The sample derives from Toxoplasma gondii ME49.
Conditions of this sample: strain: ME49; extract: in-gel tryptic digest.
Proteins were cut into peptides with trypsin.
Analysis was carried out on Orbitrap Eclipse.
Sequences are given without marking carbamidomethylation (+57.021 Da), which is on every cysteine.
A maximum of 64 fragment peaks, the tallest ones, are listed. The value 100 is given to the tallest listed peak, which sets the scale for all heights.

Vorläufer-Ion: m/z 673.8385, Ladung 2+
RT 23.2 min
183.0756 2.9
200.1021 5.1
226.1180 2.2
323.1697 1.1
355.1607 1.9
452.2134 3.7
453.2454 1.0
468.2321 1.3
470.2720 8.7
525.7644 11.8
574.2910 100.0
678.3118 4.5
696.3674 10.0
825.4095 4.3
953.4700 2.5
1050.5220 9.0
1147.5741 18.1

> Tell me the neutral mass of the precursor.
1345.662 Da, obtained as 2 × (m/z − 1.00728).

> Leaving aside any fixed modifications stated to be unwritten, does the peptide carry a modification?
No, none.

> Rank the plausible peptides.
AQPPQEPEPPTR (almost certain)

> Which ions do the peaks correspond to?
183.0756  b2-NH3
200.1021  b2
226.1180  internal QP
323.1697  internal QPP
355.1607  internal PQE
452.2134  internal PPQE
453.2454  y4-NH3
468.2321  y8-H2O(2+)
470.2720  y4
525.7644  y9(2+)
574.2910  y10(2+)
678.3118  internal PPQEPE
696.3674  y6
825.4095  y7
953.4700  y8
1050.5220  y9
1147.5741  y10

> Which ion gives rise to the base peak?
The ion at m/z 574.2910 is y10(2+), corresponding to the last 10 residues (PPQEPEPPTR), charge 2+.

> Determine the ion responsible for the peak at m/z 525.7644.
m/z 525.7644 is assigned as y9(2+), that is, the last 9 residues (PQEPEPPTR), charge 2+.

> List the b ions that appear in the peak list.
b2.